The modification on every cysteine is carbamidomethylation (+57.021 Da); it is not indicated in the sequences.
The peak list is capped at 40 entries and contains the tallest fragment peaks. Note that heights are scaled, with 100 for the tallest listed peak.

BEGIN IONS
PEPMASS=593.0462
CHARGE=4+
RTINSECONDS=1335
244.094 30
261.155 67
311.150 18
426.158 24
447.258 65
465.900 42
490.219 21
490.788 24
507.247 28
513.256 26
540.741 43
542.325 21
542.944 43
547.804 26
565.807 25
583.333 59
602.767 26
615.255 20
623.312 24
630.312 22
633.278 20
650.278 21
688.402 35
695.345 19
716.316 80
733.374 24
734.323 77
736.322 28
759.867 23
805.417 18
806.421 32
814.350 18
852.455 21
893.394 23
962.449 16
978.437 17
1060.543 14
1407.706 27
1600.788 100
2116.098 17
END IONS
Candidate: AHYGGFTVQNEANKYQISVNK with an M+1 precursor, probability 35%; else AHYGGFTVQNEAN(deam)KYQISVNK, probability 30%; else AHYGGFTVQ(deam)NEANKYQISVNK, probability 10%; else AHYGGFTVQN(deam)EANKYQISVNK, probability 5%; else anything else, probability 20%
Observed mass: 2368.156 Da (M+1 peak)
Ion assignments, taking the likeliest candidate:
716.316  b7-18
734.323  b7
261.155  y2
447.258  y4
688.402  y6
1407.706  y12
602.767  b11(2+)
759.867  y13-17(2+)
542.325  y5-18
633.278  b6

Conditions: Species sampled: Homo sapiens. Proteolytic enzyme: trypsin. MS used: maXis.